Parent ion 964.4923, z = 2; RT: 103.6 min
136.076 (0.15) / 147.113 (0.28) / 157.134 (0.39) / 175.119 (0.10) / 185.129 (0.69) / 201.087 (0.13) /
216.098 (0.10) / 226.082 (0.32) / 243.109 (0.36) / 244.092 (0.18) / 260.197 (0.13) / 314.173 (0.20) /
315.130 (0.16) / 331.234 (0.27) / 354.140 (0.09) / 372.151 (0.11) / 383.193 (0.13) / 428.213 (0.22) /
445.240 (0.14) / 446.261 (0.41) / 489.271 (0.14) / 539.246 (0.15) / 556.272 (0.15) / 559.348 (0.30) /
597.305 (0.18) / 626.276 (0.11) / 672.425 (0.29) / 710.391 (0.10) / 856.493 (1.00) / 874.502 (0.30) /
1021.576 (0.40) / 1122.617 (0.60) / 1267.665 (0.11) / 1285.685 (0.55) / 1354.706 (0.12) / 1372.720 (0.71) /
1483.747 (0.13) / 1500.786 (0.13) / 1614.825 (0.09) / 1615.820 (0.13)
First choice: LAENQSYTFW[Oxidation]LLDAIK [strong]
Modified residues: oxidation on W10; Elemental formula: C90H134N20O27; Theoretical neutral mass: 1926.9727 Da; Intensity explained: 92%; Residues the ladder does not order: L1-A2
What each peak is: 136.076 is imm(Y) | 147.113 is y1 | 157.134 is a2 | 185.129 is b2 | 201.087 is internal AE | 216.098 is internal QS | 226.082 is internal EN-H2O | 243.109 is internal NQ | 244.092 is internal EN | 260.197 is y2 | 314.173 is b3 | 315.130 is internal AEN | 331.234 is y3 | 354.140 is internal ENQ-H2O | 372.151 is internal ENQ | 428.213 is b4 | 446.261 is y4 | 539.246 is b5-NH3 | 556.272 is b5 | 559.348 is y5 | 626.276 is b6-NH3 | 672.425 is y6 | 856.493 is y7-H2O | 874.502 is y7 | 1021.576 is y8 | 1122.617 is y9 | 1267.665 is y10-H2O | 1285.685 is y10 | 1354.706 is y11-H2O | 1372.720 is y11 | 1483.747 is y12-NH3 | 1500.786 is y12 | 1614.825 is y13 | 1615.820 is y13 isotope

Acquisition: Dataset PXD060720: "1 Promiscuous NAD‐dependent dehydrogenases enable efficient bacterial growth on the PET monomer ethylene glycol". Taxonomy: Paracoccus denitrificans SD1. Recorded for this sample: material: cells. The proteins had been digested by trypsin. Data were collected with HCD fragmentation on Orbitrap Exploris 480.